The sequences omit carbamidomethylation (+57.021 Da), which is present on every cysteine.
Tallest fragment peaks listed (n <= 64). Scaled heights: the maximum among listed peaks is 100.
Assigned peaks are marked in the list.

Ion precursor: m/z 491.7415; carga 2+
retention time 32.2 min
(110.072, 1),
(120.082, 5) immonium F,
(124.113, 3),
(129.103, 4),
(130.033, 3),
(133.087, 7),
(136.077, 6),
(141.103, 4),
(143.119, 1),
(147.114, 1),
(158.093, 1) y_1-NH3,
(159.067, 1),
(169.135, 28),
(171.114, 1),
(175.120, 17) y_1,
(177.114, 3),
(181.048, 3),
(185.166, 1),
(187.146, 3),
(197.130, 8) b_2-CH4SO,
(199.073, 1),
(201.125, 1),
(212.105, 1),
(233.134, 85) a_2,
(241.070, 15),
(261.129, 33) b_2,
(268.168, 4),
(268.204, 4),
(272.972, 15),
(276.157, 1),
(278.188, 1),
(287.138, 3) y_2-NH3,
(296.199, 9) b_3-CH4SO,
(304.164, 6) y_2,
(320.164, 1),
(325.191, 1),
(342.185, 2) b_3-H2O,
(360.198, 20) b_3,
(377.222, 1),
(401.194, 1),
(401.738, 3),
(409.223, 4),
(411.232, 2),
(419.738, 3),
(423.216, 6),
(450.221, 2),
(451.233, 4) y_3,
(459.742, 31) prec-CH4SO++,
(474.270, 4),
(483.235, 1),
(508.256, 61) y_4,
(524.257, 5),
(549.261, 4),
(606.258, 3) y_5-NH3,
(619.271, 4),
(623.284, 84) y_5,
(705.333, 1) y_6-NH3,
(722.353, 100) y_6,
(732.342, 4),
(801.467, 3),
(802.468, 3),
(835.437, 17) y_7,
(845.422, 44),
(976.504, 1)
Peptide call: M(ox)LVDGFER, probability 99%
Theoretical neutral mass: 981.4590 Da | Error: +9.6 ppm | Share of listed intensity explained: 70% | Bonds covered: 7 of 7 | From protein: Zinc finger protein Pegasus (IKZF5, Q9H5V7) | Position in protein: 69-76 | Species: Homo sapiens | Neutral mass: 981.468 Da

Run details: Sample origin: Homo sapiens. Fragmentation | HCD.